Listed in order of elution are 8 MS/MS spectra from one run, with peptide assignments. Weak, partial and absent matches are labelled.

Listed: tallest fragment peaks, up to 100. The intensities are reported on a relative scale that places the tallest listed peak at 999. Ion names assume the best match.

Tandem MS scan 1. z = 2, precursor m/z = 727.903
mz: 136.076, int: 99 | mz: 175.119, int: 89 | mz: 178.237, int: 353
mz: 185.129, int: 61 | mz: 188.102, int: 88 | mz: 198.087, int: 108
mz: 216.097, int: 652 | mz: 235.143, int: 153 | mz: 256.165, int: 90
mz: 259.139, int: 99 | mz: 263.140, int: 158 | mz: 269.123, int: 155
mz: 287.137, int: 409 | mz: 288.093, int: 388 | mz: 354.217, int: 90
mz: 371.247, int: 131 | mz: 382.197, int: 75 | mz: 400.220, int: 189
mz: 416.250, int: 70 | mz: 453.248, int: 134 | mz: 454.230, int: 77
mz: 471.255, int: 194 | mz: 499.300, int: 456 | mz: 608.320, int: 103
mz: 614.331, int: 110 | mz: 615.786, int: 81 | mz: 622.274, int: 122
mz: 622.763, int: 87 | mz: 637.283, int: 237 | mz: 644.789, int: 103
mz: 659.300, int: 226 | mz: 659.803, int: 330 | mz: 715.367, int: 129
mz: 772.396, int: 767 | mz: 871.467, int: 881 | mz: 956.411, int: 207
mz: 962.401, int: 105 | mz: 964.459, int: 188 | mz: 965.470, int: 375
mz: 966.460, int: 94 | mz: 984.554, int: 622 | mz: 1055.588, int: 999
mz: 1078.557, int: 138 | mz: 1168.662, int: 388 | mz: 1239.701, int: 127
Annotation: no ion series assigned
First choice: unknown

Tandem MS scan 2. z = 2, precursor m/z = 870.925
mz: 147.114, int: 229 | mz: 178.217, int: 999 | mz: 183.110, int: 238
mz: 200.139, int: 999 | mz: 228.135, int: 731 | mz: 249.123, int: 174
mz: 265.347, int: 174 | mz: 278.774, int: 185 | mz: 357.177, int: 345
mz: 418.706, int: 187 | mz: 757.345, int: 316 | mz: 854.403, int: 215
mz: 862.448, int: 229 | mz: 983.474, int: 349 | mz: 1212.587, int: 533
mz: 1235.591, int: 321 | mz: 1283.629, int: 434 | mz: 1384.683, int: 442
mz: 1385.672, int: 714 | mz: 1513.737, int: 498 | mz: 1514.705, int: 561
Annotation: y1 = 147.11, y9 = 983.47, y11 = 1212.59, y12 = 1283.63, y13 = 1384.68, y14 = 1513.74, y14++ = 757.35, b2 = 228.14, b3 = 357.18, b11 = 1235.59, a2 = 200.14
First choice: NLETATQLLNDASSNK and a sodium ion in place of a proton (+21.982 Da), position not fixed by the fragments (0.40); else none of these (0.60)

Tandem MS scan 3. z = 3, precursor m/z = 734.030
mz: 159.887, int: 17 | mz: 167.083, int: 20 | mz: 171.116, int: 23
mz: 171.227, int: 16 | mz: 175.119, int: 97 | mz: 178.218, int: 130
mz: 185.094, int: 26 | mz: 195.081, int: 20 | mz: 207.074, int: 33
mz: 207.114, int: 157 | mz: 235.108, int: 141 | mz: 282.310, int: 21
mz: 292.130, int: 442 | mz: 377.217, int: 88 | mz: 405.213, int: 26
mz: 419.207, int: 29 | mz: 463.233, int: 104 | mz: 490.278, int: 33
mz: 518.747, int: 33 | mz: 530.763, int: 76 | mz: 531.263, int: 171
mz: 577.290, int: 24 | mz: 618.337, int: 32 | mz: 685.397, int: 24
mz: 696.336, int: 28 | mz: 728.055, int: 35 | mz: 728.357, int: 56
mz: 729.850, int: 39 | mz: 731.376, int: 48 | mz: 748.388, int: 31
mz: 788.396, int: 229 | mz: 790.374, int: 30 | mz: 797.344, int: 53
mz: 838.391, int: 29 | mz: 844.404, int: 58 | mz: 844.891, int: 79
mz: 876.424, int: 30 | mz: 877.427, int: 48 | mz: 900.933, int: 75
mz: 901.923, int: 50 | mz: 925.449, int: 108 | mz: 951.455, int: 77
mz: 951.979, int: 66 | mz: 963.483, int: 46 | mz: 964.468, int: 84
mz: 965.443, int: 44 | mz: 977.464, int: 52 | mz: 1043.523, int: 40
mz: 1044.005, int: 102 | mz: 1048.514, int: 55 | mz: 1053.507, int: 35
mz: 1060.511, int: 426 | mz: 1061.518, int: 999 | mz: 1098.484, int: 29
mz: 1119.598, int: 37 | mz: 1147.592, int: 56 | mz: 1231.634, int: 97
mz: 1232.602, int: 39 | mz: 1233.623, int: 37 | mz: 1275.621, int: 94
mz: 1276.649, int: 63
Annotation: y1 = 175.12, y7 = 731.38, y8 = 788.40, y9 = 925.45, y9++ = 463.23, y10 = 1053.51, y17++ = 844.40, y18++ = 900.93, y19++ = 951.46, y21++ = 1044.01, y21+++ = 696.34, b2 = 171.12, b10 = 977.46, b11 = 1048.51, b12 = 1147.59, b13 = 1275.62, y10-NH3++ = 518.75, y13-H2O = 1276.65, p-NH3+++ = 728.36
First choice: IGQTLNDAAAAVQHGAAELGDR plus a sodium ion in place of a proton (+21.982 Da), site not determined (0.90)
Protein: Uncharacterized protein (I4F81_008190, A0ACC3C6P9)

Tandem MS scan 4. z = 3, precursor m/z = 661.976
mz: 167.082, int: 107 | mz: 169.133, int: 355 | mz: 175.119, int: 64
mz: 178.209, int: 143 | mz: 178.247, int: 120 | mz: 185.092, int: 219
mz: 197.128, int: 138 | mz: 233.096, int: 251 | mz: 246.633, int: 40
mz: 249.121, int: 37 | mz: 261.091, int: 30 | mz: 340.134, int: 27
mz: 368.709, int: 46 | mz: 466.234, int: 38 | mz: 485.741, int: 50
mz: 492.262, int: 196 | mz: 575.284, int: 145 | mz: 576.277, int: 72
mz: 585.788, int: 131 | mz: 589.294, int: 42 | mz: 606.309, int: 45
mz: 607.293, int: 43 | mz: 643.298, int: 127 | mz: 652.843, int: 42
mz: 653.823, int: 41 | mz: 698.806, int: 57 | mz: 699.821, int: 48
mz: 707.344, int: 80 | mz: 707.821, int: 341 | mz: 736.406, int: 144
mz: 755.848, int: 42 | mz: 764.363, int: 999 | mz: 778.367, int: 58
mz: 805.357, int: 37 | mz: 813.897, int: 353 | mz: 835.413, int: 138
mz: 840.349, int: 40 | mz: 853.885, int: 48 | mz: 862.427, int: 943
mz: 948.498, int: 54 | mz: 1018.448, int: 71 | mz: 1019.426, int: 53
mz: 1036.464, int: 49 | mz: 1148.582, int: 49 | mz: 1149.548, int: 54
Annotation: y1 = 175.12, y4 = 492.26, y4++ = 246.63, y5 = 606.31, y6 = 707.34, y8 = 835.41, y9 = 948.50, y11++ = 585.79, y12++ = 643.30, y13++ = 707.82, y14++ = 764.36, y15++ = 813.90, y16++ = 862.43, y16+++ = 575.28, b2 = 261.09, y9-NH3++ = 466.23, y13-H2O++ = 698.81, y14-NH3++ = 755.85, b3-H2O = 340.13, a2 = 233.10
First choice: EMPVLEDAEIGATNPYGR plus a sodium ion in place of a proton (+21.982 Da), site not determined (0.90)
Protein: Uncharacterized protein (I4F81_002140, A0ACC3BNJ6)

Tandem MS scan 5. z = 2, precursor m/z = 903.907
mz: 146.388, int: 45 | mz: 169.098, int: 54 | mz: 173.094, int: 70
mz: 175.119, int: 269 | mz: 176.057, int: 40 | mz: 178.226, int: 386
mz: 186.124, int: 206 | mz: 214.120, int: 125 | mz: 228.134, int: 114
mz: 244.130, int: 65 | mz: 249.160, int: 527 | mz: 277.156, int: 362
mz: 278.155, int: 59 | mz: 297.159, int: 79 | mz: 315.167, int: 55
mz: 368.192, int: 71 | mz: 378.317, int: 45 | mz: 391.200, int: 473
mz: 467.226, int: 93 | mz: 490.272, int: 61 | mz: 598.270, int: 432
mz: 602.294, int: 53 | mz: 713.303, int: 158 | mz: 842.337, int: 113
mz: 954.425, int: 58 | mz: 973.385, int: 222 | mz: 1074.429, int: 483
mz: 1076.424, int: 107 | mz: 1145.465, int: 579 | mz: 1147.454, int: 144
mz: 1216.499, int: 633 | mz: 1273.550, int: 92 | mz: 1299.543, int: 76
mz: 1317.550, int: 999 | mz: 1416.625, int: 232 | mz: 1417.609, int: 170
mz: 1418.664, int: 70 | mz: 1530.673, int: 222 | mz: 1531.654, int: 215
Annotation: y1 = 175.12, y3 = 467.23, y4 = 598.27, y5 = 713.30, y6 = 842.34, y7 = 973.39, y8 = 1074.43, y9 = 1145.47, y10 = 1216.50, y11 = 1317.55, y12 = 1416.63, y13 = 1530.67, b2 = 277.16, b3 = 391.20, b4 = 490.27, y11-H2O = 1299.54, a2 = 249.16, internal TA = 173.09, internal NV-CO = 186.12, internal NV = 214.12, internal LN = 228.13, internal TAA = 244.13, internal NVT-H2O = 297.16, internal NVT = 315.17
First choice: YLNVTAATMEDMYER (0.99)
PTMs: none
Formula: C77H119N19O27S2
Theoretical neutral mass: 1805.7964 Da
Backbone bonds with an ion: 12 of 14
Cleavage: one end was not made by the enzyme

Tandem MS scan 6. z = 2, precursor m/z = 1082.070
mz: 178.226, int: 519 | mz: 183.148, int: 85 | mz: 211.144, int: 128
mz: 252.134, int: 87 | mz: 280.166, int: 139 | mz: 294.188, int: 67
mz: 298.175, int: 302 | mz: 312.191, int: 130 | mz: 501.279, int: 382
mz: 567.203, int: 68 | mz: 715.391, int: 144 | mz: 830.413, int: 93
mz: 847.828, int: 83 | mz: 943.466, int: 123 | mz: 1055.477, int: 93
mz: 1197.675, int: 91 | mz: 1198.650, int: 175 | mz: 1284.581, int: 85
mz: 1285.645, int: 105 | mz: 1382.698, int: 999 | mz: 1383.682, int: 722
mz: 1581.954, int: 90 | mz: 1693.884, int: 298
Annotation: y5 = 501.28, y8 = 830.41, y13 = 1285.65, y14 = 1382.70, y17 = 1693.88, b3-H2O = 252.13, internal PL-CO = 183.15, internal PL = 211.14, internal TPL = 312.19
First choice: ATPLSPLTPGAVDLDVDAPASR (0.90)
PTMs: none
Formula: C94H155N25O33
Theoretical neutral mass: 2162.1219 Da
Backbone bonds with an ion: 5 of 21
Protein: Uncharacterized protein (I4F81_001130, A0ACC3BKN8)

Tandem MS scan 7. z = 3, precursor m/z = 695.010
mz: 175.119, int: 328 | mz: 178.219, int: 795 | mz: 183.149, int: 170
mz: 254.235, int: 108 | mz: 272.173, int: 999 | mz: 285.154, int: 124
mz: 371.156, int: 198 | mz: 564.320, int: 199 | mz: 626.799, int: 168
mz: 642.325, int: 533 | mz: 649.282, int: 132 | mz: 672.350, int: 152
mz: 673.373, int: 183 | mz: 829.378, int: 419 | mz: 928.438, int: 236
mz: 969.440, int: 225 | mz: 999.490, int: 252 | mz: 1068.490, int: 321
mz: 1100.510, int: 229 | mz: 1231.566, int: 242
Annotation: y1 = 175.12, y2 = 272.17, y6 = 642.33, b9 = 969.44, b10 = 1068.49, b11 = 1231.57, internal PASD = 371.16
First choice: GVNFIDTAEVYPIPASDPR plus a sodium ion in place of a proton (+21.982 Da), site not determined (0.40); else none of these (0.60)

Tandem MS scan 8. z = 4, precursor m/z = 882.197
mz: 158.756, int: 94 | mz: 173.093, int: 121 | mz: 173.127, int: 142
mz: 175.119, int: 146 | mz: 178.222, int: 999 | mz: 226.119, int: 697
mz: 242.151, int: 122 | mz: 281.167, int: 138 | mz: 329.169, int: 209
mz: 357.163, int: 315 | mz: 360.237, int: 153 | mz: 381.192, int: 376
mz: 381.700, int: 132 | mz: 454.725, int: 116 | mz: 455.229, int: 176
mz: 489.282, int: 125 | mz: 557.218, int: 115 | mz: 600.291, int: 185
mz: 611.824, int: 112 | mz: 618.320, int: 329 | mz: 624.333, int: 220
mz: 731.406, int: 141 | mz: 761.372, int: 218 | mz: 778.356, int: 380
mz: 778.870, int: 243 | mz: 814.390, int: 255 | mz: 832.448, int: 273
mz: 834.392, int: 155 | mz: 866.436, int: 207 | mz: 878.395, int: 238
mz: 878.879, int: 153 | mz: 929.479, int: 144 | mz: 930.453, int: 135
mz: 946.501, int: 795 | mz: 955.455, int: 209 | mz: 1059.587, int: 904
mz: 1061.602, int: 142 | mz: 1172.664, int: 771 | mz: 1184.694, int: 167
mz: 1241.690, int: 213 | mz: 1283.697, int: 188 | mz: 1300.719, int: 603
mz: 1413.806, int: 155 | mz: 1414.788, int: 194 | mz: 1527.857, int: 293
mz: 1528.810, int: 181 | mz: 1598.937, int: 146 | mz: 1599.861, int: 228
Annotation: y1 = 175.12, y3 = 360.24, y4 = 489.28, y5 = 618.32, y6 = 731.41, y7 = 832.45, y8 = 946.50, y9 = 1059.59, y10 = 1172.66, y11 = 1300.72, y12 = 1413.81, y13 = 1527.86, b3 = 226.12, b4 = 357.16, b8 = 761.37, b8++ = 381.19, b9++ = 454.73, b16++ = 778.36, b18++ = 878.40, y8-NH3 = 929.48, y11-NH3 = 1283.70, internal AT = 173.09, internal LQ = 242.15
First choice: PGAMPGIHFLSGGMSDAEATANLQLLNTLEEGKR (0.99)
PTMs: none
Formula: C151H245N43O50S2
Theoretical neutral mass: 3524.7392 Da
Backbone bonds with an ion: 18 of 33
Protein: Uncharacterized protein (I4F81_005438, A0ACC3BYT9)
Cleavage: one end was not made by the enzyme

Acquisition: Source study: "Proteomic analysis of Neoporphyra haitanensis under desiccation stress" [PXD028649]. The analysed material came from Pyropia haitanensis. The study asks how the intertidal red alga Neoporphyra haitanensis responds at the protein level to desiccation and rehydration cycling. Thalli were air-dried to set relative water contents and then rehydrated. These runs compare fully hydrated thalli with thalli dried to 5% relative water content, using label-free proteomics. Recorded for this sample: material: thalli; treatment: desiccation to 5% relative water content. The proteins had been digested by trypsin. Instrument = Orbitrap Fusion Lumos; fragmentation = HCD.